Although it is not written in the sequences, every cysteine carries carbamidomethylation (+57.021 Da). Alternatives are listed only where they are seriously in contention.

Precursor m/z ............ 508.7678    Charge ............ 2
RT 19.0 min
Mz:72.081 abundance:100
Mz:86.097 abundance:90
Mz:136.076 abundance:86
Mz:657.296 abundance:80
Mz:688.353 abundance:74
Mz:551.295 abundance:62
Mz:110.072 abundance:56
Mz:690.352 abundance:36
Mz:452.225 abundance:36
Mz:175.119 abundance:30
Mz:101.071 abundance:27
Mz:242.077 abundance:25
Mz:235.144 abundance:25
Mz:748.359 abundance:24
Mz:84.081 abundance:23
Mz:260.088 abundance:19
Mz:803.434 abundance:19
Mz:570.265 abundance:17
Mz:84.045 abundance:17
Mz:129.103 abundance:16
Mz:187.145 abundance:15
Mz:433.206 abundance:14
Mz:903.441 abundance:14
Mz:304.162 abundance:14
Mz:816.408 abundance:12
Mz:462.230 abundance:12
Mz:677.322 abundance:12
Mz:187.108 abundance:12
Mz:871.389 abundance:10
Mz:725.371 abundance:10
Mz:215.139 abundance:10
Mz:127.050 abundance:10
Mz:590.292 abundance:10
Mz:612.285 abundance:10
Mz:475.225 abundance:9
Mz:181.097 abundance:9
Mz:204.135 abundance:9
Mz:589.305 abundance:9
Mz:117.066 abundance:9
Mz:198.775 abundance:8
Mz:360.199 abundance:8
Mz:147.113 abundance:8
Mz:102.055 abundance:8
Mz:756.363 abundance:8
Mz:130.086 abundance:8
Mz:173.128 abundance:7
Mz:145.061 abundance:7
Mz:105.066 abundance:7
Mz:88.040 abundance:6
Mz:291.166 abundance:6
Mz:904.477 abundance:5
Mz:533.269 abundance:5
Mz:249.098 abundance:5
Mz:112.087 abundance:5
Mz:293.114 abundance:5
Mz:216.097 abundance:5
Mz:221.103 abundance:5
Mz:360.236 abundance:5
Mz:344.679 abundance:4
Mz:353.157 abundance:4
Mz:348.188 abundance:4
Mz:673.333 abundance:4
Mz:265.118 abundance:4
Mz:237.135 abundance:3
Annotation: {"175.119": "y1", "452.225": "y3", "551.295": "y4", "688.353": "y5", "344.679": "y5²⁺", "816.408": "y6", "903.441": "y7", "173.128": "a2", "216.097": "internal SQ", "237.135": "internal HV", "353.157": "internal SQH", "72.081": "V immonium", "84.045": "Q-NH3 immonium", "86.097": "L/I immonium", "101.071": "Q immonium", "110.072": "H immonium", "112.087": "R-NH3 immonium", "136.076": "Y immonium"}
Proposed peptide: ISQHVNYR [confident, 99%]
Modified residues: none | Calculated mass: 1015.5199 Da | Precursor mass error: +1.1 ppm | Protein match: Sm protein B (G4VKW3) | Observed mass: 1015.521 Da | Order not shown by the fragments: N6-Y7

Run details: The sample derives from Schistosoma mansoni. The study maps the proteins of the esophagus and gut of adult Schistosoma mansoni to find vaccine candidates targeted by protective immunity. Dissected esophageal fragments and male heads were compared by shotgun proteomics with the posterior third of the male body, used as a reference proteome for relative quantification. Experimental condition: material: esophageal fragment; time: adult, 45 days after mouse infection. The protease here was trypsin.